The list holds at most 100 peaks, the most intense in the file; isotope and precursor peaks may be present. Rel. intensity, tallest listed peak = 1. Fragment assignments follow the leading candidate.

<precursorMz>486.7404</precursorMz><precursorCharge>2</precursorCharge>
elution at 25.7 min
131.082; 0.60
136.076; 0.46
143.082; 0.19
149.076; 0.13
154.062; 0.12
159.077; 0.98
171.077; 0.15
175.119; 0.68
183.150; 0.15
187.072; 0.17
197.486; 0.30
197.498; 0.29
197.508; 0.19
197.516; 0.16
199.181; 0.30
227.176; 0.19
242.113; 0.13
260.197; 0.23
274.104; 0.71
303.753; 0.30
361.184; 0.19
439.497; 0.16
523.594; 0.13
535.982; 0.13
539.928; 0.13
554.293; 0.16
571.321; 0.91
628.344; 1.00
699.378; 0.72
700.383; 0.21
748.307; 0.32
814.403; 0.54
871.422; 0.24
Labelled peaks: 131.082 a2, 159.077 b2, 175.119 y1, 187.072 internal DA, 274.104 b3, 361.184 y3, 554.293 y5-NH3, 571.321 y5, 628.344 y6, 699.378 y7, 700.383 y7 M+1, 814.403 y8, 871.422 y9
Putative IDs:
1) TGDAGPLGER - 99%
Elemental formula: C39H65N13O16; Calculated monoisotopic mass: 971.4672 Da; Mass error: -1.0 ppm; Explained intensity: 63%; Taxon: Equus caballus; Neutral mass: 971.466 Da

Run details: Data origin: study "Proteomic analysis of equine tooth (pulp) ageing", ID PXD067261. The biological source of the sample is Equus caballus. Sample conditions: material: dental pulp of cheek tooth; extract: guanidine hydrochloride extract. Proteins were subjected to digestion with trypsin. The instrument in this experiment was Q Exactive HF.